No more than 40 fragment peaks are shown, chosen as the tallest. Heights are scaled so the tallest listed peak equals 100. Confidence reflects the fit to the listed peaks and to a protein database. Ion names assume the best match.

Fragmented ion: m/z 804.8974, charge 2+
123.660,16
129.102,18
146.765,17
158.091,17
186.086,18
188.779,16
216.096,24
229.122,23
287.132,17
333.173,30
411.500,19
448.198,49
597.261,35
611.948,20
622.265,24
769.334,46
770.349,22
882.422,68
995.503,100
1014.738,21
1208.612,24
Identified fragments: 1208.612 is y(10)+ | 186.086 is b(3)+ | 287.132 is b(4)+ | 129.102 is y(1)-H2O+ | 158.091 is a(3)+
Assignment: GGATNMTMLKWVGDK [toss-up, 60%]

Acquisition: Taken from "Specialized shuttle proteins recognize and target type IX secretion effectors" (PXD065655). The sample analysed here came from Flavobacterium johnsoniae. The study asks which PorP/SprF-like shuttle proteins recognize Type B C-terminal domains (CTDs) of type IX secretion substrates in Flavobacterium johnsoniae. Strains producing sfGFP fused to various CTDs, or periplasmic sfGFP as a control, were cross-linked and anti-GFP pull-downs were analysed by label-free quantitative proteomics, with three biological replicates each injected three times. The digestion used trypsin. Spectra from Q Exactive Plus. Charge deconvolution was applied to those fragments whose charge was readable.